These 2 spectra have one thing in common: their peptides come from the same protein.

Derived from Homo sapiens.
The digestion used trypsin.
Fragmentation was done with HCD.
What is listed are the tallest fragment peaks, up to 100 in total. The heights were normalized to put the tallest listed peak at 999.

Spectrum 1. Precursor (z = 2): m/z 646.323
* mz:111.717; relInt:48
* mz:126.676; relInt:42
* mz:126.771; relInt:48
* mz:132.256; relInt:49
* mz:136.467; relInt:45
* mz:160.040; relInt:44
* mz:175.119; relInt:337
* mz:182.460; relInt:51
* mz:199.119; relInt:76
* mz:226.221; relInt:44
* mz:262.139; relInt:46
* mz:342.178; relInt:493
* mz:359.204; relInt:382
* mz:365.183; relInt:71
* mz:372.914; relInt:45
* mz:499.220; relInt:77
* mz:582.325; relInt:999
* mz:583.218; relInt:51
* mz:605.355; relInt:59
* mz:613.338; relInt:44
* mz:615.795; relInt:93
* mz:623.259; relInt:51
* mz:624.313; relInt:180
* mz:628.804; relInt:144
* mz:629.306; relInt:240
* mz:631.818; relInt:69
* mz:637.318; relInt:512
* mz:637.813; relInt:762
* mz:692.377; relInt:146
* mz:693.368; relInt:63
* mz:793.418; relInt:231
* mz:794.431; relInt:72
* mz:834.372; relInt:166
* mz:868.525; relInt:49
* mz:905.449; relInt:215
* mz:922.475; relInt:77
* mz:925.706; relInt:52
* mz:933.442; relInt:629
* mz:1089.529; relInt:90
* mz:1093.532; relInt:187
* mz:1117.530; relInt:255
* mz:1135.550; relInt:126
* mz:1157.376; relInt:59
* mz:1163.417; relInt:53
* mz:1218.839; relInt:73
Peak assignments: 175.119 y(1); 199.119 b(1); 342.178 y(3)-NH3; 359.204 y(3); 499.220 b(4); 637.318 precursor-H2O^2; 637.813 precursor-NH3^2; 692.377 y(6); 793.418 y(7); 834.372 b(7); 905.449 y(8)-NH3; 922.475 y(8); 933.442 b(8); 1089.529 a(10); 1093.532 y(10); 1117.530 b(10)
First choice: [+42.0106]-RGNETSFVPSR (prob. 0.99)

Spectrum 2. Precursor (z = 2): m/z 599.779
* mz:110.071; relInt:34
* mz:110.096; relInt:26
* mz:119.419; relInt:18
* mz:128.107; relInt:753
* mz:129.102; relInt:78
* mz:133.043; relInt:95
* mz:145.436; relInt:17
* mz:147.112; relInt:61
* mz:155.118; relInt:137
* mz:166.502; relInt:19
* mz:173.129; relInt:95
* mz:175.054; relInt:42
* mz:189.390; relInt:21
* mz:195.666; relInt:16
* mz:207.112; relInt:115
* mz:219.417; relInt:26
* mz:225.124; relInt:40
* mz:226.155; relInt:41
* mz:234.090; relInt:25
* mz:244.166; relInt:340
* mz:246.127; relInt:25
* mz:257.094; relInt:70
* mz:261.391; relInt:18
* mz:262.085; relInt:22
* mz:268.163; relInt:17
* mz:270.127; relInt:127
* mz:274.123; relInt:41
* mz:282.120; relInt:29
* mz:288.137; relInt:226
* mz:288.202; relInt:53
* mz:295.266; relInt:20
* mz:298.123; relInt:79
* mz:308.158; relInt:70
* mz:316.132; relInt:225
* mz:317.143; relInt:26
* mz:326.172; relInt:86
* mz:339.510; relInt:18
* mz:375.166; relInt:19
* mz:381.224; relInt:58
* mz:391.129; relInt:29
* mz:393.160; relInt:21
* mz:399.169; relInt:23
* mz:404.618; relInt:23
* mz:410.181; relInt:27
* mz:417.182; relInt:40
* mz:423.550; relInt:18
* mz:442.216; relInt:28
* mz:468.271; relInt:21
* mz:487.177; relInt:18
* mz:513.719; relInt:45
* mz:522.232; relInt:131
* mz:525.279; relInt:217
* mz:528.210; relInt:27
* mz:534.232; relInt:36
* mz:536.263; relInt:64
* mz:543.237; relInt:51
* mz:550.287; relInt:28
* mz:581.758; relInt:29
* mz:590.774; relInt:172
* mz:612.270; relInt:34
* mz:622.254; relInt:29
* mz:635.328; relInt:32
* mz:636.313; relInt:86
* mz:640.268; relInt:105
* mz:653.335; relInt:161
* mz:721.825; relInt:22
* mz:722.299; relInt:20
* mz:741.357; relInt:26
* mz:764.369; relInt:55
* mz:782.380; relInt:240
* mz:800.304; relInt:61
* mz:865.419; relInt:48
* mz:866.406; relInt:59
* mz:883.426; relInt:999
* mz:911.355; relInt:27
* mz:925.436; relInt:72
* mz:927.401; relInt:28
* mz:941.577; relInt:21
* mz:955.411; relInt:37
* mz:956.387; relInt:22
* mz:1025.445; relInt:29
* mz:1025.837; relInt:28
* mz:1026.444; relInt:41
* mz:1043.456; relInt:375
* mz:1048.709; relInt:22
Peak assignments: 110.071 imm. H; 128.107 a(1); 129.102 y(1)-H2O; 133.043 imm. C(cam); 147.112 y(1); 226.155 y(2)-H2O; 234.090 C[+57.0215]T-CO internal; 244.166 y(2); 262.085 C[+57.0215]T internal; 282.120 GSH internal; 288.137 a(2); 298.123 b(2)-H2O; 316.132 b(2); 381.224 y(3); 391.129 C[+57.0215]TE internal; 399.169 b(3)-H2O; 417.182 b(3); 442.216 y(8)^2; 513.719 y(9)-NH3^2; 522.232 y(9)^2; 525.279 y(5); 528.210 b(4)-H2O; 590.774 precursor-H2O^2; 635.328 y(6)-H2O; 636.313 y(6)-NH3; 653.335 y(6); 764.369 y(7)-H2O; 782.380 y(7); 865.419 y(8)-H2O; 866.406 y(8)-NH3; 883.426 y(8); 1025.445 y(9)-H2O; 1043.456 y(9)
First choice: [+42.0106]-LC[+57.0215]TEQGSHPK (prob. 0.99)

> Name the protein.
Myosin-11 (MYH11, P35749).